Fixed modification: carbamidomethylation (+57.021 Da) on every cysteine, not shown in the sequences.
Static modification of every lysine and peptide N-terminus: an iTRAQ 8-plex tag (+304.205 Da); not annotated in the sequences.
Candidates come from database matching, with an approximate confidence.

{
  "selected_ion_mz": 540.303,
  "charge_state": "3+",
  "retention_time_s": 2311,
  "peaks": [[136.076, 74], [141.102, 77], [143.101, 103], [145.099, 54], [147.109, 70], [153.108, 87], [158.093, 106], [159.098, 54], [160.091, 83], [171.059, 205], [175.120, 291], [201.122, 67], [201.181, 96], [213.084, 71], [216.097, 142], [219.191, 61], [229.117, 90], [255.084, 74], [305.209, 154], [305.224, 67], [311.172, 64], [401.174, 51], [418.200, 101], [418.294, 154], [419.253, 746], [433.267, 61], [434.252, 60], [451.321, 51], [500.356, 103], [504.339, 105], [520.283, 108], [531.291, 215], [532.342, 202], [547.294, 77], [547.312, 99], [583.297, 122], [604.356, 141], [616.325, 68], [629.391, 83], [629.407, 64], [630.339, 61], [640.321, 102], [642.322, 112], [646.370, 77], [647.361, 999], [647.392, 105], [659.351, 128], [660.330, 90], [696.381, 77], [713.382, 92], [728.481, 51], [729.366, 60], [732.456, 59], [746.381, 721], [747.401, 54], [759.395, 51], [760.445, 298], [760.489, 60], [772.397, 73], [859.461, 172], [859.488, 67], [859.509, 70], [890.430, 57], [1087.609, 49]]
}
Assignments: 175.120 = y1 +R | 418.200 = y3 +NE | 531.291 = y4 +L | 659.351 = y5 +Q | 746.381 = y6 +S | 859.461 = y7 +L | 419.253 = b1 +N | 532.342 = b2 +L | 647.361 = b3 +D | 760.445 = b4 +L | 158.093 = y1-NH3 | 401.174 = y3-NH3 | 642.322 = y5-NH3 | 729.366 = y6-NH3 | 630.339 = b3-NH3 | 504.339 = a2 | 732.456 = a4 | 201.122 = int(LS) | 216.097 = int(SQ) | 229.117 = int(LD)
Proposed sequence: NLDLLSQLNER
Confidence in the match: firm, 99%
Modified residues: only the fixed ones
Chemical formula: C62[13C]7H119N20[15N]O23
Calculated mass: 1617.8993 Da
Cleavages seen: 9 of 10
Measured neutral mass: 1617.887 Da
Order not shown by the fragments: N9-E10

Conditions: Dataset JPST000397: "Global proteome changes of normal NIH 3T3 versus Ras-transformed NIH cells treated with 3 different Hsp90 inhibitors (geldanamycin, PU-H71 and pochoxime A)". The biological material was derived from Mus musculus. Sample details: material: cultured fibroblast cells; time: 24 h treatment; medium: DMEM with 10% fetal bovine serum; mixed in run: normal NIH-3T3 and Ras-transformed NIH-3T3 cells treated with vehicle (DMSO), geldanamycin, PU-H71 or pochoxime A. Proteins were cut into peptides with trypsin. MS/MS acquired on TripleTOF 5600.